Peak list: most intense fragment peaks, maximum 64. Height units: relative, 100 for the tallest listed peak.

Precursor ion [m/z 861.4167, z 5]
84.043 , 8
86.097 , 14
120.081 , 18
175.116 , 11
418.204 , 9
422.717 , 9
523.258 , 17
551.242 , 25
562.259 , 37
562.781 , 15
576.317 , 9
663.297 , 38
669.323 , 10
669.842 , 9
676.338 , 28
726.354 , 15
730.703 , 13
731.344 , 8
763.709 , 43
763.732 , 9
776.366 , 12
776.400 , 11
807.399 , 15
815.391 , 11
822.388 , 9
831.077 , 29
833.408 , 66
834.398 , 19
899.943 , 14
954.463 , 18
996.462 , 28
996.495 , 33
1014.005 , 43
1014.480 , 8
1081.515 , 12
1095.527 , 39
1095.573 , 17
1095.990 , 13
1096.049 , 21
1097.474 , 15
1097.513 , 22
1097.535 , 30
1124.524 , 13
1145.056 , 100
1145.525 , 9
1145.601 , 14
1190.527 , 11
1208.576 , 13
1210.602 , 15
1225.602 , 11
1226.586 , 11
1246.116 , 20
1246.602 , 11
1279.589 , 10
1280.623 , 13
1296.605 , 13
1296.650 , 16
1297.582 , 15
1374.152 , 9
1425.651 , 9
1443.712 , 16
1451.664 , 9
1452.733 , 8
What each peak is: 86.097 -> imm L/I; 120.081 -> imm F; 175.116 -> y1; 418.204 -> y3; 422.717 -> b7-H2O(2+); 523.258 -> a4; 551.242 -> b4; 562.259 -> y5; 576.317 -> int. PLHLD; 663.297 -> y6; 669.323 -> b11(2+); 676.338 -> b17(3+); 726.354 -> b12(2+); 730.703 -> b18(3+); 763.709 -> b19(3+); 776.400 -> y7; 807.399 -> b20(3+); 815.391 -> y8-H2O; 831.077 -> b21(3+); 833.408 -> y8; 899.943 -> b15(2+); 996.462 -> y9; 1014.005 -> b17(2+); 1095.527 -> b18(2+); 1097.513 -> y10; 1124.524 -> b9; 1145.056 -> b19(2+); 1208.576 -> y11-NH3; 1210.602 -> b20(2+); 1225.602 -> y11; 1246.116 -> b21(2+); 1279.589 -> y12-NH3; 1296.605 -> y12; 1374.152 -> b24(2+); 1425.651 -> y13-H2O; 1443.712 -> y13; 1451.664 -> b12
Top candidate: RC[Carbamidomethyl]PHPLTFDVNNPLHLDYVMAAANLFAQTYGLTGSQDR
Probability correct: 0.99
Modifications: carbamidomethylation on C2
Molecular formula: C190H288N54O57S2
Matched intensity: 69%
Bonds covered: 22 of 37
Protein match: Ubiquitin-like modifier-activating enzyme 1 (UBA1, P22314)

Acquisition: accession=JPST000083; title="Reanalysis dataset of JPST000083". The material is from Homo sapiens. Experimental condition: strain: 414C2 induced pluripotent stem cell line; material: cells. Enzyme: trypsin. The instrument was TripleTOF 5600.